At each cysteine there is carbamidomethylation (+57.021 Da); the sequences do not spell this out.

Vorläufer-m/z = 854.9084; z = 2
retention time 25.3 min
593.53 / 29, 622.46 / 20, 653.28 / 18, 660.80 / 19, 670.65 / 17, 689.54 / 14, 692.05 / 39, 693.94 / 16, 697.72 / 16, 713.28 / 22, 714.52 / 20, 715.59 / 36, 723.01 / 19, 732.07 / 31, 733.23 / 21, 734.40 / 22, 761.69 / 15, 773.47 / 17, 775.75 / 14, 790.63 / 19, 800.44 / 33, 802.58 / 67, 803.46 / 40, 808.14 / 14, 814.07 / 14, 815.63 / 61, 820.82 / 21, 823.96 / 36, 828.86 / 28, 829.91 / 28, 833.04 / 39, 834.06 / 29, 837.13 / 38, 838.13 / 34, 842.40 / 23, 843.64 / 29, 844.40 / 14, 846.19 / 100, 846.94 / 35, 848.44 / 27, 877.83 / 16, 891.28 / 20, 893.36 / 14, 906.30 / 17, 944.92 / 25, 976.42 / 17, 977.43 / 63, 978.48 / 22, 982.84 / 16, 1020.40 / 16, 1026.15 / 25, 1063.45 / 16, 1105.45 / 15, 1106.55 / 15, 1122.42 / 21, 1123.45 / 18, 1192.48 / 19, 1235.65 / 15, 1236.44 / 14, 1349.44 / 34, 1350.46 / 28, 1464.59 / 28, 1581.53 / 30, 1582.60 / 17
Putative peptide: KDEETEENFNINVK
Confidence: 0.99
Lower-ranked matches: nothing close
PTMs: none
Molecular formula: C72H113N19O29
Error: +4.1 ppm
Explained intensity: 22%
Backbone bonds with an ion: 5 of 13
Protein: Helix-turn-helix transcriptional regulator (B2M23_18825, A0AAC9QXM9)
Protein positions: 131-144
Protein's organism: Eubacterium limosum
Fragment annotation:
prec-H2O²⁺	846.19
y8	977.43
b11	1349.44
b6	732.07
b11 iso1	1350.46
y7	848.44
y8 iso1	978.48
y6	734.40
b9	1122.42
b9 iso1	1123.45

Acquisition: In terms of species, the sample is from Eubacterium limosum. Sample details: strain: ATCC 8486; genome: CP019962.1; material: cells; treatment: gamma-butyrobetaine as growth substrate; dose: 50 mM; medium: defined anaerobic low salt medium. The protein sample was treated with trypsin for digestion. Instrument for these spectra: Orbitrap Fusion. Fragment masses are of low resolution, good to about 0.5 m/z.